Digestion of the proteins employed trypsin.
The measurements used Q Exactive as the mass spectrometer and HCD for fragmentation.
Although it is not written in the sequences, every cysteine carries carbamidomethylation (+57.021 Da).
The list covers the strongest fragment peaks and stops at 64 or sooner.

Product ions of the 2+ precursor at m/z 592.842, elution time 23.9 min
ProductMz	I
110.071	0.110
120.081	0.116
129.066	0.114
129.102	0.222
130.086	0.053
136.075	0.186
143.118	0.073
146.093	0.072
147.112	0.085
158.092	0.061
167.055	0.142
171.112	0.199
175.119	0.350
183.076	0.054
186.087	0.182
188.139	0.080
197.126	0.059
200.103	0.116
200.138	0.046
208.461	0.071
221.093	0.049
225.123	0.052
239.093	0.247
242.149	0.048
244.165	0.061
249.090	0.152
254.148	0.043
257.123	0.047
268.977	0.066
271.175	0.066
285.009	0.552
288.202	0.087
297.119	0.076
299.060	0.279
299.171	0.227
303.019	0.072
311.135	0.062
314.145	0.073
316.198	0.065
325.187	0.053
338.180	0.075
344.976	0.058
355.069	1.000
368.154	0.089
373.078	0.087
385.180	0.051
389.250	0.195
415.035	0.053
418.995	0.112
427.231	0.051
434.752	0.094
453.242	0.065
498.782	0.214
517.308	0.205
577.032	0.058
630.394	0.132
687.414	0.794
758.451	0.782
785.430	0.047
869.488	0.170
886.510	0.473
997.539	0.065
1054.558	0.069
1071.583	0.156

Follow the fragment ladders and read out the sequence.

The 2+ precursor ion, m/z 592.842, has neutral mass 1183.669 Da.

Starting from water plus a proton (19.018), the y series reads from the C-terminus:
y1 175.119: +156.101 = R
y2 288.202: +113.083 = L/I
y3 389.250: +101.048 = T
y4 517.308: +128.058 = Q
y5 630.394: +113.086 = L/I
y6 687.414: +57.020 = G
y7 758.451: +71.037 = A
y8 886.510: +128.059 = Q
y10 1071.583: +185.073 = a gap that could be A + N, or G + Q
Going from the last y ion to the whole peptide (MH+): 113.09 = L/I

b ions: N-terminus first, starting mass one proton (1.007):
b2 171.112: +170.105 = a gap that could be A + V, or G + L/I
b3 299.171: +128.059 = Q
b4 427.231: +128.060 = Q

Joining the ladders at b 171.112 and y 1071.583: 57.01 = G

Result: LGQQAGLQTIR, 1183.667 Da (calculated). Telling L from I takes more than these masses.

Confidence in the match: 0.99
Annotation: 129.066 = int AG | 143.118 = a2 | 158.092 = y1-17 | 171.112 = b2 | 175.119 = y1 | 186.087 = int GQ | 200.103 = int QA | 242.149 = int LQ | 257.123 = int QQ | 271.175 = a3 | 288.202 = y2 | 299.171 = b3 | 314.145 = int GQQ | 385.180 = int GQQA | 389.250 = y3 | 427.231 = b4 | 434.752 = y8-18(2+) | 498.782 = y9-18(2+) | 517.308 = y4 | 630.394 = y5 | 687.414 = y6 | 758.451 = y7 | 869.488 = y8-17 | 886.510 = y8 | 997.539 = y9-17 | 1054.558 = y10-17 | 1071.583 = y10